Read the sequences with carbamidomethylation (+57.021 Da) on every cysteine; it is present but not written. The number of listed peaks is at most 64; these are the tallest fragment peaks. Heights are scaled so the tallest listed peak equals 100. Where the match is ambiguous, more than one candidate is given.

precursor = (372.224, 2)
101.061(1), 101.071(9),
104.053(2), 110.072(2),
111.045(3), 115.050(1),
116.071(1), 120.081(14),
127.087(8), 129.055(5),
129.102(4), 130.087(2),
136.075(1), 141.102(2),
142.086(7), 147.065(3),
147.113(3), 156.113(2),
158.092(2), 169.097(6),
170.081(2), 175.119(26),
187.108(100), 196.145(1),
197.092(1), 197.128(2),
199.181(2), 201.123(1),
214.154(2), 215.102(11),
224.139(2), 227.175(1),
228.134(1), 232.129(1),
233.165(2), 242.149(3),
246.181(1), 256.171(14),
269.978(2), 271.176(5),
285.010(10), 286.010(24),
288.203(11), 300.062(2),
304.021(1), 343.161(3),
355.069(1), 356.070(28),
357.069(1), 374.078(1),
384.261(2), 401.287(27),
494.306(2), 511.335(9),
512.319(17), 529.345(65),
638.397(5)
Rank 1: (ac)-ATAAVLR
P(correct): 0.80
Neutral mass: 742.433 Da
What each peak is: a2 at 187.108, y5 at 529.345, y1 at 175.119, y5-17 at 512.319, b2 at 215.102, y2 at 288.203, y2-17 at 271.176, internal-AAV at 242.149, y1-17 at 158.092, b2-18 at 197.092

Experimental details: Taxon: Homo sapiens. Experimental condition: strain: U2OS; material: cells. The peptides come from proteins digested with trypsin. The peptides were measured on Q Exactive.